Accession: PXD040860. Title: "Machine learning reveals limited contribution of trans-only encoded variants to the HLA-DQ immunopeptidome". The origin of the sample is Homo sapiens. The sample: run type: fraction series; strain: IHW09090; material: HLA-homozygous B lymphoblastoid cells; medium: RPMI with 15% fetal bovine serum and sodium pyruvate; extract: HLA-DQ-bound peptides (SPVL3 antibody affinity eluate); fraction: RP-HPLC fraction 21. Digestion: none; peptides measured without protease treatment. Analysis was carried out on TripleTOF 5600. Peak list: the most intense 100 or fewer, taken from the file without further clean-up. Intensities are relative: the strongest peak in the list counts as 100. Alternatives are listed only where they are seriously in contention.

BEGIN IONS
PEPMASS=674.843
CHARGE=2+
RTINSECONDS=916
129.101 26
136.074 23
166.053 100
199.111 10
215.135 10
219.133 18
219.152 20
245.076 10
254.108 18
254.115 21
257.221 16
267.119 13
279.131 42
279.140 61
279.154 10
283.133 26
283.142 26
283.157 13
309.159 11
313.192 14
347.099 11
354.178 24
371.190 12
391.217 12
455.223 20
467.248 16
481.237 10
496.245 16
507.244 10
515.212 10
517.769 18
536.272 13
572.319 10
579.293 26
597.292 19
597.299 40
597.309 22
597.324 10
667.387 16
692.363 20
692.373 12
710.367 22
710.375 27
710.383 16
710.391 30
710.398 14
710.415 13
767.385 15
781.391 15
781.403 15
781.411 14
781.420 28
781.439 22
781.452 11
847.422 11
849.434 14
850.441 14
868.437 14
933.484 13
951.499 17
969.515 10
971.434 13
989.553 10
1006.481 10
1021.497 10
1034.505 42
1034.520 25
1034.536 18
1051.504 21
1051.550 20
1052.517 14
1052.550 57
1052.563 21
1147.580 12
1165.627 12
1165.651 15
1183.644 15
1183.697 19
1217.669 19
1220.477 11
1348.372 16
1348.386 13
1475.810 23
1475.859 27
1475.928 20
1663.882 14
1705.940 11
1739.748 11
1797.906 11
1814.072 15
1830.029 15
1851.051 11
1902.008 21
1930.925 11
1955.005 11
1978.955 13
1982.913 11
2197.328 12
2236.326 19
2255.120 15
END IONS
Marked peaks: y1 at 166.053, y2 at 279.140, y4 at 481.237, b2 at 199.111, b5 at 455.223, b7 at 597.299, b8 at 710.383, b9 at 781.420, b10 at 868.437, b11 at 969.515, b13 at 1183.644, b7-H2O at 579.293, b8-H2O at 692.373, b10-H2O at 850.441, b11-H2O at 951.499, b12-H2O at 1052.550, b13-H2O at 1165.627, internal PGQ at 283.142, internal PGQA at 354.178
Best match: TPGQAAAIASTTIM[Oxidation] - very high, 99%
Bond coverage: 9 of 13
Protein match: Calcium release-activated calcium channel protein 1 (ORAI1, Q96D31)
Location: 230-243
Residues whose order the peaks leave open: T1-P2, G3-A5